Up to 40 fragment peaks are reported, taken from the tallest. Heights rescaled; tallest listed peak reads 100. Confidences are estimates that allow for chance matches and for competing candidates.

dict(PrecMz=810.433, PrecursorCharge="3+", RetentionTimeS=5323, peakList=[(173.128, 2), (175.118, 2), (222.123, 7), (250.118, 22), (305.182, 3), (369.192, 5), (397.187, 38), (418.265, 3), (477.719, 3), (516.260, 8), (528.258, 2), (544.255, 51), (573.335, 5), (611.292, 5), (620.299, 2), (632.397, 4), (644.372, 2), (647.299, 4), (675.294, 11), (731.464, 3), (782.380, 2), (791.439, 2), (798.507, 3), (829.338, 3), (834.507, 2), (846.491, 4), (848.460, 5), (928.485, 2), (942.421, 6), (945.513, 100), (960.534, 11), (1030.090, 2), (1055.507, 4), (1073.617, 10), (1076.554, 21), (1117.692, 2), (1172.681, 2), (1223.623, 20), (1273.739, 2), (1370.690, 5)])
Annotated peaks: 305.182 -> y3 | 418.265 -> y4 | 528.258 -> b9^2 | 620.299 -> b11-H2O^2 | 632.397 -> y6 | 731.464 -> y7 | 829.338 -> b7 | 846.491 -> y8 | 942.421 -> b8 | 960.534 -> y9 | 1055.507 -> b9 | 1073.617 -> y10 | 1172.681 -> y11 | 1273.739 -> y12
Likeliest peptide: DSM[Oxidation]TSKYLLTTVINDVTLLTGK
Match confidence: 99%
Modified residues: oxidation on M3
Formula: C106H181N25O37S
Calculated mass: 2428.2771 Da
Explained intensity: 15%
Taxon: Drosophila melanogaster
Neutral mass: 2428.277 Da
Residues the ladder does not order: D1-Y7, T17-L18, T20-K22

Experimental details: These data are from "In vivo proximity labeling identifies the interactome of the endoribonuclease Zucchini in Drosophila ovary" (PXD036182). Sample species: Drosophila melanogaster. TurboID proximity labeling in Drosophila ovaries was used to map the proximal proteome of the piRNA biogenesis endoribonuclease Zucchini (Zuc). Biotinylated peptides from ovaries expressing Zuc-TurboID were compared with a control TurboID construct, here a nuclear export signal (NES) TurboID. Sample details: material: ovary; genotype: transgenic Zucchini-TurboID; treatment: bait: Zucchini-TurboID; extract: streptavidin-enriched biotinylated peptides. The protease here was trypsin. Data were collected with HCD fragmentation on Orbitrap Eclipse.